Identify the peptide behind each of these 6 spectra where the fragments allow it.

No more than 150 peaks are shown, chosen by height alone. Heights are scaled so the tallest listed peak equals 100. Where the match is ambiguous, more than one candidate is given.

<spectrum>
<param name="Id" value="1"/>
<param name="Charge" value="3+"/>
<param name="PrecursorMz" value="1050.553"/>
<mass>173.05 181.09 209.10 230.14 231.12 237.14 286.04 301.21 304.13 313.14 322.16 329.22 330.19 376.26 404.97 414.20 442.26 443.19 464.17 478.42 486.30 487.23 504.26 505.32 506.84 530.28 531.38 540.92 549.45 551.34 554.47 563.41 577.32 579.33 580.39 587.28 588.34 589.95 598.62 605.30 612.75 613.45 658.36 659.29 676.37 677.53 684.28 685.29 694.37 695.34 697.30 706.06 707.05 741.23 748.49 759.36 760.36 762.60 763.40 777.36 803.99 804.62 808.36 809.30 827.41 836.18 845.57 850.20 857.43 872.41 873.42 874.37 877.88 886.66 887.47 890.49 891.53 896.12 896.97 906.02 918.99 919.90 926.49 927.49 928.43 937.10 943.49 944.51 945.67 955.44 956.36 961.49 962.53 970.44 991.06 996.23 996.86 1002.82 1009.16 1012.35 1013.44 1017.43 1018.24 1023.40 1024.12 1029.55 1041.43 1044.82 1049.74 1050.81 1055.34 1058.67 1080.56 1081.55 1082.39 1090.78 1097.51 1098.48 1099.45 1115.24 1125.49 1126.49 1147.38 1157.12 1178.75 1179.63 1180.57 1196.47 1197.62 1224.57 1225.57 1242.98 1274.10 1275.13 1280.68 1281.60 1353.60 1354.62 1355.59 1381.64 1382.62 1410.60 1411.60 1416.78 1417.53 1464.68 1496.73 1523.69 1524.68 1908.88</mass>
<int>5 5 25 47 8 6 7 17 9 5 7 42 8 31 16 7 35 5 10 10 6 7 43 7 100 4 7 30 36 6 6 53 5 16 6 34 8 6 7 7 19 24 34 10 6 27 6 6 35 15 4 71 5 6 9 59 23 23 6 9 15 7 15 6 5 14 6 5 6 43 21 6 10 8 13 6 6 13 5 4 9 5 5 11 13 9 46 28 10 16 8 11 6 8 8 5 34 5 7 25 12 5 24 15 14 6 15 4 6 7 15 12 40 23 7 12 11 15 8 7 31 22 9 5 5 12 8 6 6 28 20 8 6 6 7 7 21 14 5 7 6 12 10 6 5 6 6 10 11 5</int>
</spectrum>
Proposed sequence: (+229.16)-VIHDNFGIVEGLM(+15.99)TTVHAITAT(+79.97)QK(+229.16) (uncertain) or (+229.16)-VIHDNFGIVEGLM(+15.99)TTVHAIT(+79.97)ATQK(+229.16) (outside chance)
The site of the modification is ambiguous.
Protein: Glyceraldehyde-3-phosphate dehydrogenase (GAPDH, P04406)
Taxon: Homo sapiens
Precursor neutral mass: 3148.637 Da
Fragment matches for the leading candidate:
- 301.21: a1
- 329.22: b1
- 376.26: y1
- 404.97: b5^2+
- 414.20: a2
- 442.26: b2
- 443.19: b2 isotope
- 478.42: b6^2+
- 486.30: y2-H2O
- 487.23: y2-NH3
- 504.26: y2
- 505.32: y2 isotope
- 506.84: b7^2+
- 540.92: y8-H3PO4^2+
- 551.34: a3
- 563.41: b8^2+
- 579.33: b3
- 580.39: b3 isotope
- 587.28: y3-H3PO4
- 588.34: y3-H3PO4 isotope
- 612.75: b9^2+
- 658.36: y4-H3PO4
- 659.29: y4-H3PO4 isotope
- 676.37: b4-H2O
- 677.53: b10^2+
- 685.29: y3
- 694.37: b4
- 695.34: b4 isotope
- 706.06: b11^2+
- 759.36: y5-H3PO4
- 760.36: y5-H3PO4 isotope
- 762.60: b12^2+
- 808.36: b5
- 809.30: b5 isotope
- 836.18: b13^2+
- 857.43: y5
- 872.41: y6-H3PO4
- 873.42: y6-H3PO4 isotope
- 877.88: b14-NH3^2+ or b14-H2O^2+
- 886.66: b14^2+
- 927.49: a6
- 928.43: b15-NH3^2+ or b15-H2O^2+
- 937.10: b15^2+
- 943.49: y7-H3PO4
- 944.51: y7-H3PO4 isotope
- 955.44: b6
- 956.36: b6 isotope
- 970.44: y6
- 1018.24: p-H3PO4^3+
- 1023.40: y7-H2O
- 1041.43: y7
- 1055.34: b17^2+
- 1080.56: y8-H3PO4
- 1081.55: y8-H3PO4 isotope
- 1090.78: b18^2+
- 1098.48: y18^2+
- 1125.49: b8
- 1126.49: b8 isotope
- 1147.38: b19^2+
- 1179.63: y9-H3PO4
- 1180.57: y9-H3PO4 isotope
- 1275.13: b22-H3PO4^2+
- 1280.68: y10-H3PO4
- 1353.60: b10
- 1381.64: y11-H3PO4
- 1382.62: y11-H3PO4 isotope
- 1410.60: b11
- 1411.60: b11 isotope
- 1523.69: b12
- 1524.68: b12 isotope
- 1908.88: y15-NH3

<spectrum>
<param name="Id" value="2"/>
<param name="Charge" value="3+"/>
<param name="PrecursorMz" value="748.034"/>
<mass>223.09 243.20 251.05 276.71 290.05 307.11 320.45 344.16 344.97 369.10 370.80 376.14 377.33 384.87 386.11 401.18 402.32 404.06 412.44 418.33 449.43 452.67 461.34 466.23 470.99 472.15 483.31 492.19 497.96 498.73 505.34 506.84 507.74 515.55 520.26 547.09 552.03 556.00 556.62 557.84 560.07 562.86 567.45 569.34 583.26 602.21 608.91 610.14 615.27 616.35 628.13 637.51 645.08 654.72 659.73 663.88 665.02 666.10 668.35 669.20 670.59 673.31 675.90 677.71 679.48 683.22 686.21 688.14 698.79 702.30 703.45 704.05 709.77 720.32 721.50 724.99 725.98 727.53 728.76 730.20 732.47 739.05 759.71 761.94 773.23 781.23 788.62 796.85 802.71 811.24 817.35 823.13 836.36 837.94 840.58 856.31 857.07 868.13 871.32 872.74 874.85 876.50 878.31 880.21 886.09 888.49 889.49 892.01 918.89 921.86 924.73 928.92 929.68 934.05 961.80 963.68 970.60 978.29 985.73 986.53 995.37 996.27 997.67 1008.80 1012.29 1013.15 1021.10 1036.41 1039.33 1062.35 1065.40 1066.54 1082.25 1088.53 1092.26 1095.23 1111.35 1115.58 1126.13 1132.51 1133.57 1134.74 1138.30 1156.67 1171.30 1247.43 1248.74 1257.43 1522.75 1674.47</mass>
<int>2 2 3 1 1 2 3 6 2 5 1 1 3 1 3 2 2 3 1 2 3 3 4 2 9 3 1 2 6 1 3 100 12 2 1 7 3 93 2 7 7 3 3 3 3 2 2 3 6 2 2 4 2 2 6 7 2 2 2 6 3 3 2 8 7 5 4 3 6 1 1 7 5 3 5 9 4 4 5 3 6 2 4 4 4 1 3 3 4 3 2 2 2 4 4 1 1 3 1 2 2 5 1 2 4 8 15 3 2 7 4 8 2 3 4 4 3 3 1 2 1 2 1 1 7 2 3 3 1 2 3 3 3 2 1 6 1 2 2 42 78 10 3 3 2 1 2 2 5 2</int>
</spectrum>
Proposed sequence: (+229.16)-RPS(+79.97)ANC(+57.02)DPFSVTEALIR (secure)
Protein: Glutamine synthetase (GLUL, P15104)
Taxon: Homo sapiens
Precursor neutral mass: 2241.080 Da
Fragment matches:
- 449.43: b6-H3PO4^2+
- 506.84: b7-H3PO4^2+
- 556.00: b7^2+
- 677.71: b9^2+
- 796.85: y14^2+
- 817.35: b5-H2O
- 888.49: y8
- 1132.51: y10

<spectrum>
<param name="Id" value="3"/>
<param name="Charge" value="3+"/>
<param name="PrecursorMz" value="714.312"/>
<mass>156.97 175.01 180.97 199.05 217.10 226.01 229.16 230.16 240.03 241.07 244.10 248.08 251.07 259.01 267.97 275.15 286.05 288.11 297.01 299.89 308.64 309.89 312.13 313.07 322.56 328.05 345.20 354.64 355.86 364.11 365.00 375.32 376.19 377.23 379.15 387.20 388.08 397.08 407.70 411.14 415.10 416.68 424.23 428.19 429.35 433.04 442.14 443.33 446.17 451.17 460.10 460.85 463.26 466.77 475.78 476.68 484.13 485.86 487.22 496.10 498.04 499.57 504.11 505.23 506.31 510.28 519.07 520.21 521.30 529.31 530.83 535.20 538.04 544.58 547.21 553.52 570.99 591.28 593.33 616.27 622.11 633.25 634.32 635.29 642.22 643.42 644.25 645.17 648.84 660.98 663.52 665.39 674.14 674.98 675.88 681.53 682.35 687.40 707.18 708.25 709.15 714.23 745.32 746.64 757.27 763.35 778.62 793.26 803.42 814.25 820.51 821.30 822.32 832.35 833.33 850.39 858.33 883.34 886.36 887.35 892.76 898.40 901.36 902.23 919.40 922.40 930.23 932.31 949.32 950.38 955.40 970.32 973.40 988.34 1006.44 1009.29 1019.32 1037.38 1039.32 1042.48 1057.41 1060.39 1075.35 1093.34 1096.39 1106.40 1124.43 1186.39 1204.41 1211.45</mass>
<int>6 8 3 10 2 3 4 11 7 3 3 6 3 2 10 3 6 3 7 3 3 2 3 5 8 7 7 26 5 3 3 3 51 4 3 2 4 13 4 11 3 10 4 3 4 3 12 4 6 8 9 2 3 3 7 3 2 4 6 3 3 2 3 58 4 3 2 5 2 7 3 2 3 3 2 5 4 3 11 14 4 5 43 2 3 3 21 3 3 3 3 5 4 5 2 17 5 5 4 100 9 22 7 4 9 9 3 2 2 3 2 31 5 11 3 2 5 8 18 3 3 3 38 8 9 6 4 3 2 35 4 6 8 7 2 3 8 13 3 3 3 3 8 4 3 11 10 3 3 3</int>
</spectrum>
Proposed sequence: (+229.16)-DTM(+15.99)DLESSSS(+79.97)EEEK(+229.16) (favoured) or (+229.16)-DTM(+15.99)DLESSS(+79.97)SEEEK(+229.16) (outside chance)
The site of the modification is ambiguous.
Protein: Transport and Golgi organization protein 1 homolog (MIA3, Q5JRA6)
Taxon: Homo sapiens
Precursor neutral mass: 2139.914 Da
Fragment matches for the leading candidate:
- 345.20: b1
- 354.64: b4^2+
- 376.19: y1
- 377.23: y1 isotope
- 411.14: b5^2+
- 416.68: y5-H3PO4^2+
- 446.17: b2
- 505.23: y2
- 506.31: y2 isotope
- 593.33: b3
- 616.27: y3-H2O
- 634.32: y3
- 635.29: y3 isotope
- 708.25: b4
- 709.15: b4 isotope
- 763.35: y4
- 821.30: b5
- 822.32: b5 isotope
- 832.35: y5-H3PO4
- 833.33: y5-H3PO4 isotope
- 919.40: y6-H3PO4
- 950.38: b6
- 1006.44: y7-H3PO4
- 1037.38: b7
- 1106.40: b8-H2O
- 1124.43: b8
- 1211.45: b9

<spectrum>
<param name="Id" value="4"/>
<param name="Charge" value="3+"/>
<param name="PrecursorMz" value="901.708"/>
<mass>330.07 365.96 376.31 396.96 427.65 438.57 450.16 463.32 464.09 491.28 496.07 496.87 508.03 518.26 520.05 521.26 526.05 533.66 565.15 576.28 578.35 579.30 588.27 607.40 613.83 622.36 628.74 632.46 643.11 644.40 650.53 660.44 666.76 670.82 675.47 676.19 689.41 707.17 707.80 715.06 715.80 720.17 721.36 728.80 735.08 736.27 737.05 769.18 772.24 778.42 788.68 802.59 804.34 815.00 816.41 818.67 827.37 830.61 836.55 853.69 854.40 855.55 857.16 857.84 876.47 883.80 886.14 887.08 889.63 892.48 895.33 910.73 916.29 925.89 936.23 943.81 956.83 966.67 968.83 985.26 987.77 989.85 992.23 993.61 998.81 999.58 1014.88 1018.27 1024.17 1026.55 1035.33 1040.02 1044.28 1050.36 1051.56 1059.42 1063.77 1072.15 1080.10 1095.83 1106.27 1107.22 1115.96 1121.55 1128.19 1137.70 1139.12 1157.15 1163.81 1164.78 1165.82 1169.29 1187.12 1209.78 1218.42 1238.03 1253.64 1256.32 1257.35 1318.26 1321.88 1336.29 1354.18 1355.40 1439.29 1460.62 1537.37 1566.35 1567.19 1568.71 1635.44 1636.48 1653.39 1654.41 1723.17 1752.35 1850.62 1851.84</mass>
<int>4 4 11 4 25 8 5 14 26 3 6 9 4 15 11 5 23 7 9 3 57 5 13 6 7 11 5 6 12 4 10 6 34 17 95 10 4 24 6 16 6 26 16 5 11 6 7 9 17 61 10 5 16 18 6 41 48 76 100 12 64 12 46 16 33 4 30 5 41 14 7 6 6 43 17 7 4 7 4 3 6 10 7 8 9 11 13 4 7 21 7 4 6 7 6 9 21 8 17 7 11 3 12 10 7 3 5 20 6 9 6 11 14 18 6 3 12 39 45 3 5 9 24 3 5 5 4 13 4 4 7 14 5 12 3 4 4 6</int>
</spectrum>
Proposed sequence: (+229.16)-GSGSGGS(+79.97)GS(+79.97)DSEPDSPVFEDSK(+229.16) (uncertain) or (+229.16)-GSGSGGS(+79.97)GSDS(+79.97)EPDSPVFEDSK(+229.16) (outside chance) or (+229.16)-GSGSGGSGS(+79.97)DS(+79.97)EPDSPVFEDSK(+229.16) (outside chance) or (+229.16)-GSGSGGS(+79.97)GSDSEPDS(+79.97)PVFEDSK(+229.16) (outside chance)
The site of the modification is ambiguous.
Precursor neutral mass: 2702.102 Da
Fragment matches for the leading candidate:
- 376.31: y1
- 427.65: y5^2+
- 463.32: y2
- 518.26: b4
- 578.35: y3
- 579.30: y3 isotope
- 628.74: b12-H3PO4^2+
- 675.47: y10^2+
- 707.17: y4
- 735.08: b14-H3PO4^2+
- 778.42: b15-H3PO4^2+
- 827.37: b15^2+
- 854.40: y5
- 855.55: y5 isotope
- 989.85: b18-H2O^2+
- 998.81: b18^2+
- 1050.36: y7
- 1063.77: b19^2+
- 1137.70: y8
- 1256.32: b12-H3PO4
- 1336.29: b12-H2O
- 1354.18: b12
- 1566.35: b14
- 1567.19: b14 isotope
- 1635.44: b15-H2O
- 1653.39: b15

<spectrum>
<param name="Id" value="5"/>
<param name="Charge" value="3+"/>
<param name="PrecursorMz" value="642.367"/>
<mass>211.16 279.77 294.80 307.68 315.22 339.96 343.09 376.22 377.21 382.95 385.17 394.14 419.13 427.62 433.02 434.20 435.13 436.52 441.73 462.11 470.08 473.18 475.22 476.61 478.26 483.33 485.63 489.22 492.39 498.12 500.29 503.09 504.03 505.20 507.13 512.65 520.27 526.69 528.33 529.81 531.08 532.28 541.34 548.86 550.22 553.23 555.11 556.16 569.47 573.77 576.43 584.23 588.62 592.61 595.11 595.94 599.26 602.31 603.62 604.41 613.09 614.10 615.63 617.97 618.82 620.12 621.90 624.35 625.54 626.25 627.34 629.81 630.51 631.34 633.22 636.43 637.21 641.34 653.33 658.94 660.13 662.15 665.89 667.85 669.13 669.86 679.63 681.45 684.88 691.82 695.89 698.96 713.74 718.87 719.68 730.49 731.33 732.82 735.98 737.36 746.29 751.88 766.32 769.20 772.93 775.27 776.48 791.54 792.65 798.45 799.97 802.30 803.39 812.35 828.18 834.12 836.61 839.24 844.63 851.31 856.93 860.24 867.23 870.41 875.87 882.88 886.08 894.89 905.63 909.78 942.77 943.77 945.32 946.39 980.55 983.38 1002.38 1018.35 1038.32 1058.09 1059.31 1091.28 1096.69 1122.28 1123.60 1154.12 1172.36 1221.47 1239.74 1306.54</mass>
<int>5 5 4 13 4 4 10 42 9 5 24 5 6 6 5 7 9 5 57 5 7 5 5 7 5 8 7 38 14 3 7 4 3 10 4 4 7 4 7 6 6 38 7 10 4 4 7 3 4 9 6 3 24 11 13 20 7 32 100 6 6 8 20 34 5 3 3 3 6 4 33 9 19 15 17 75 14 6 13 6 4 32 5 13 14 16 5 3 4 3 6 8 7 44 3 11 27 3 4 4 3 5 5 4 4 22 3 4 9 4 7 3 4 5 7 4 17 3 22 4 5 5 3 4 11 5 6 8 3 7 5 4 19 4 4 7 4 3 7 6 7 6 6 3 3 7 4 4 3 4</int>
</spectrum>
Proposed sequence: (+229.16)-NARDT(+79.97)LTLEILK(+229.16) (secure)
Protein: Organic anion transporter 7 (SLC22A9, Q8IVM8)
Taxon: Homo sapiens
Precursor neutral mass: 1924.079 Da
Fragment matches:
- 376.22: y1
- 377.21: y1 isotope
- 385.17: b5-H3PO4^2+
- 441.73: b6-H3PO4^2+
- 489.22: y2
- 492.39: b7-H3PO4^2+
- 532.28: b7-H2O^2+
- 548.86: b8-H3PO4^2+
- 588.62: b8-H2O^2+
- 602.31: y3
- 636.43: p-H2O^3+
- 653.33: b9-H2O^2+
- 662.15: b9^2+
- 669.86: b10-H3PO4^2+
- 718.87: b10^2+
- 731.33: y4
- 775.27: b11^2+
- 844.63: y5
- 867.23: b5
- 945.32: y6
- 946.39: y6 isotope
- 983.38: b7-H3PO4
- 1239.74: y8

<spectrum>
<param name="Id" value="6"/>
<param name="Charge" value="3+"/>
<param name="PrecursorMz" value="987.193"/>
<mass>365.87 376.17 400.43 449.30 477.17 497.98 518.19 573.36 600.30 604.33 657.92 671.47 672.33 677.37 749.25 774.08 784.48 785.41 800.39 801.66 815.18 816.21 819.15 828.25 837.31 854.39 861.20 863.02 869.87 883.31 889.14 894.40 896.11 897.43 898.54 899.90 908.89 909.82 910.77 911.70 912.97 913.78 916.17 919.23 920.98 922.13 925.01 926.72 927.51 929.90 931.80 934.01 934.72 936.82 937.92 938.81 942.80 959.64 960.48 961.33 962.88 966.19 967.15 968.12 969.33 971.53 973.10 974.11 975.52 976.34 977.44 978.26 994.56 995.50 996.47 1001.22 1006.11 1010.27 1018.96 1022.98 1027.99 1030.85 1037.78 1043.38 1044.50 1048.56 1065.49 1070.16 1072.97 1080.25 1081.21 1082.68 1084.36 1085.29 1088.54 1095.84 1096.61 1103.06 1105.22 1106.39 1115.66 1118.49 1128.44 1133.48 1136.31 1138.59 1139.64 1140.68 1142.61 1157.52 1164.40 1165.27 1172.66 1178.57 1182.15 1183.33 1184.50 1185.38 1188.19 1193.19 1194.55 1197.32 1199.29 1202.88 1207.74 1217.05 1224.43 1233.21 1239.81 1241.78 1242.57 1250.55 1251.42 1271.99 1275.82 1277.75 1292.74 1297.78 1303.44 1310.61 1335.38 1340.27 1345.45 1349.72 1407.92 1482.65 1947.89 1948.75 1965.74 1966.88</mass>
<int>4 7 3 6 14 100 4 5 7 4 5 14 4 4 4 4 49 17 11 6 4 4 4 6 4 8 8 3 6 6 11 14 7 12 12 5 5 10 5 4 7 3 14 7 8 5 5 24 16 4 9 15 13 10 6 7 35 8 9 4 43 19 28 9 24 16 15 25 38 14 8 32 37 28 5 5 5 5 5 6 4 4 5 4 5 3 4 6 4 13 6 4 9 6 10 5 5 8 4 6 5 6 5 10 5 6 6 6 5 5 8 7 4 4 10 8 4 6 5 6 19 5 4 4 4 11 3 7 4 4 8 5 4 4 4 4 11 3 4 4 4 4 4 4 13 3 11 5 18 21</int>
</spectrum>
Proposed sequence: (+229.16)-ASLVALPEQTAS(+79.97)EEETPPPLLTK(+229.16) (uncertain) or (+229.16)-ASLVALPEQT(+79.97)ASEEETPPPLLTK(+229.16) (outside chance) or (+229.16)-ASLVALPEQTASEEET(+79.97)PPPLLTK(+229.16) (outside chance)
The site of the modification is ambiguous.
Protein: Apoptotic chromatin condensation inducer in the nucleus (ACIN1, Q9UKV3)
Taxon: Homo sapiens
Precursor neutral mass: 2958.557 Da
Fragment matches for the leading candidate:
- 376.17: y1
- 477.17: y2
- 497.98: y7^2+
- 600.30: b4
- 671.47: b5
- 672.33: b5 isotope
- 784.48: b6
- 785.41: b6 isotope
- 800.39: y5
- 897.43: y6
- 926.72: y15-H3PO4^2+
- 934.72: b16-H3PO4^2+
- 975.52: y15^2+
- 994.56: y7
- 995.50: y7 isotope
- 1080.25: b19-H3PO4^2+ or b18^2+
- 1088.54: y17^2+
- 1138.59: b9
- 1193.19: b21-H3PO4^2+
- 1292.74: b22^2+ or b11-H2O
- 1310.61: b11
- 1482.65: y11
- 1947.89: b16-H2O
- 1948.75: b16-H2O isotope
- 1965.74: b16
- 1966.88: b16 isotope

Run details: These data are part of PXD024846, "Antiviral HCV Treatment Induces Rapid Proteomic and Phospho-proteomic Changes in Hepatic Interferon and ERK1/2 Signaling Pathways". Material from Homo sapiens was analysed. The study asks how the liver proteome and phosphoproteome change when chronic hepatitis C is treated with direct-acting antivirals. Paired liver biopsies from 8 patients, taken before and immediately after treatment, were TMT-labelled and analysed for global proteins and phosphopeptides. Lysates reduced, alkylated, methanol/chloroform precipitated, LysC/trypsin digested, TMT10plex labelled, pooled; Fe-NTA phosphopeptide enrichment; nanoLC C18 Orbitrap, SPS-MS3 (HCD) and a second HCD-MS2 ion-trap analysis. The mass spectrometer was Orbitrap Fusion. Fragments were measured at unit resolution, so match them within 0.5 m/z.